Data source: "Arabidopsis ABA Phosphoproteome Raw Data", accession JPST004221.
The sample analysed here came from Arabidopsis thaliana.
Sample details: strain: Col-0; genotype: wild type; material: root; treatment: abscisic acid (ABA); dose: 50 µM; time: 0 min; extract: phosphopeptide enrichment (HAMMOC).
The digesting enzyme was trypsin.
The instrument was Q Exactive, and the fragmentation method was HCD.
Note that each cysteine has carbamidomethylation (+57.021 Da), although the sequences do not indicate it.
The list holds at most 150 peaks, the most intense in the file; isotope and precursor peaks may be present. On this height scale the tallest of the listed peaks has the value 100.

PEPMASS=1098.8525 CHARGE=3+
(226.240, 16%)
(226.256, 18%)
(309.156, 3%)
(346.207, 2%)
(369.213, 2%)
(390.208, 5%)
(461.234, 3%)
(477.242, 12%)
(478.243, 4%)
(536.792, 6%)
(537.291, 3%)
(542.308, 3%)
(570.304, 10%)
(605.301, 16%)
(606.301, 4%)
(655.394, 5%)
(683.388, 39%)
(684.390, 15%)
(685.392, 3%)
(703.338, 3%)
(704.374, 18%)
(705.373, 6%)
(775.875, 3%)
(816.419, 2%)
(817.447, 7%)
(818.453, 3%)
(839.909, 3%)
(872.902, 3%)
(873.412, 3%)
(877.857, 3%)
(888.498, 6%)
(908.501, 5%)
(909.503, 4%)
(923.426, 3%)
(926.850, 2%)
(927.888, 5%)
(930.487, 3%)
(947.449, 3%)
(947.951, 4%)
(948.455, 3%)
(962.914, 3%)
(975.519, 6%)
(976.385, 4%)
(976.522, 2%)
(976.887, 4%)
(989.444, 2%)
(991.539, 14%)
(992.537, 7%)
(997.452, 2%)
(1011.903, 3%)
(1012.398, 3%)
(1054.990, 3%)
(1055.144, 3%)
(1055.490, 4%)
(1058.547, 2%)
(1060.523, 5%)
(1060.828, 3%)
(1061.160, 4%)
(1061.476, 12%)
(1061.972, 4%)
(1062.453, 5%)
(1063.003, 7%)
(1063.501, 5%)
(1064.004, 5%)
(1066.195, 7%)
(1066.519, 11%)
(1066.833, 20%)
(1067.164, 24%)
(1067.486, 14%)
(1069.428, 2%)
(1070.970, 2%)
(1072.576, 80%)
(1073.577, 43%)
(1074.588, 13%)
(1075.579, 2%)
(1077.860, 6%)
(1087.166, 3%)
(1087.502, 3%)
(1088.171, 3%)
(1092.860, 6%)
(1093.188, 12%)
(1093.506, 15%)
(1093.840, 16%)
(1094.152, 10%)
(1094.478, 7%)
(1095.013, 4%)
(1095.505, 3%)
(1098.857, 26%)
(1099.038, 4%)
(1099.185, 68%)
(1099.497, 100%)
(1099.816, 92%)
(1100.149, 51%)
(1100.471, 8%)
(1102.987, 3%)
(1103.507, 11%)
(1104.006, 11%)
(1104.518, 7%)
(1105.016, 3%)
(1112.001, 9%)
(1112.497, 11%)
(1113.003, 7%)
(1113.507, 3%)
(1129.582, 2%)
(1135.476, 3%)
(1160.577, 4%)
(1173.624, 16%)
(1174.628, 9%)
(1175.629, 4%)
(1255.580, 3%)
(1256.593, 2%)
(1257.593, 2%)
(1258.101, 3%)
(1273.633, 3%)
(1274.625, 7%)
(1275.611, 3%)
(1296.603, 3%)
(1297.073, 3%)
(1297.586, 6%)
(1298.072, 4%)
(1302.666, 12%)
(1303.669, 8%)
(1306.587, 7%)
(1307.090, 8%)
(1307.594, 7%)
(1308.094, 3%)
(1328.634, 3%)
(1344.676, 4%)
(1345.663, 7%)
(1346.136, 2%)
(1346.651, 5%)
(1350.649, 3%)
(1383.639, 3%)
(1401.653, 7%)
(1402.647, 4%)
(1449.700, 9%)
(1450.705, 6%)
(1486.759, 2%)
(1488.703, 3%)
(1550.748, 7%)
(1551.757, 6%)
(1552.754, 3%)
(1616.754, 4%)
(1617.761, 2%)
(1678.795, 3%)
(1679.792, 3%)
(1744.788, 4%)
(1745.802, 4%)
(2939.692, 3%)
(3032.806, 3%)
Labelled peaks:
ion	m/z
y3	390.21
y4	477.24
y5	605.30
y6	704.37
y7	817.45
y8	888.50
y9	975.52
y10	1072.58
y10++	536.79
y11	1173.62
y12	1302.67
y13	1449.70
y14	1550.75
y14++	775.88
y15	1678.80
y15++	839.91
y17++	947.45
y19++	1054.99
y20++	1103.51
y23++	1306.59
b5	570.30
b6	683.39
b8	908.50
b12	1401.65
b13	1488.70
b14	1616.75
b15	1744.79
b15++	872.90
b16++	923.43
b18++	1061.48
b19++	1112.00
y14-CH4SO	1486.76
y20-NH3++	1095.01
y23-H2O++	1297.59
y23-NH3++	1298.07
b9-H3PO4	991.54
b11-H2O	1255.58
b12-H2O	1383.64
b17-H3PO4++	947.95
b19-H3PO4++	1063.00
b19-H2O++	1102.99
a5	542.31
a6	655.39
parent-H3PO4+++	1066.20
parent-H2O+++	1092.86
parent+++	1098.86
int PSAI	369.21
y4 M+1	478.24
y10++ M+1	537.29
y5 M+1	606.30
b6 M+1	684.39
b6 M+2	685.39
y6 M+1	705.37
y7 M+1	818.45
b8 M+1	909.50
b17-H3PO4++ M+1	948.46
y9 M+1	976.52
b9-H3PO4 M+1	992.54
y19++ M+1	1055.49
b18++ M+1	1061.97
b19-H3PO4++ M+1	1063.50
b19-H3PO4++ M+2	1064.00
y10 M+1	1073.58
y10 M+2	1074.59
parent-H2O+++ M+1	1093.19
y20-NH3++ M+1	1095.51
parent+++ M+1	1099.19
y20++ M+1	1104.01
b19++ M+1	1112.50
b19++ M+2	1113.00
b19++ M+3	1113.51
y11 M+1	1174.63
y11 M+2	1175.63
b11-H2O M+1	1256.59
b11-H2O M+2	1257.59
y12 M+1	1303.67
y23++ M+1	1307.09
y23++ M+2	1307.59
y23++ M+3	1308.09
b12 M+1	1402.65
y13 M+1	1450.71
y14 M+1	1551.76
y14 M+2	1552.75
b14 M+1	1617.76
y15 M+1	1679.79
b15 M+1	1745.80
Proposed peptide: GVLYHIPQT(ph)PSQSQQTM(ox)ETPSAIVQSSQR (prob. 0.99)
Modified residues: phosphorylation on T9 and oxidation on M17 | Calculated mass: 3293.5388 Da | Precursor mass error: -0.9 ppm | Intensity explained: 57% | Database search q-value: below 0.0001 | Order not fixed by the main ion series: G1-H5, P7-Q8, S11-Q12, S27-R29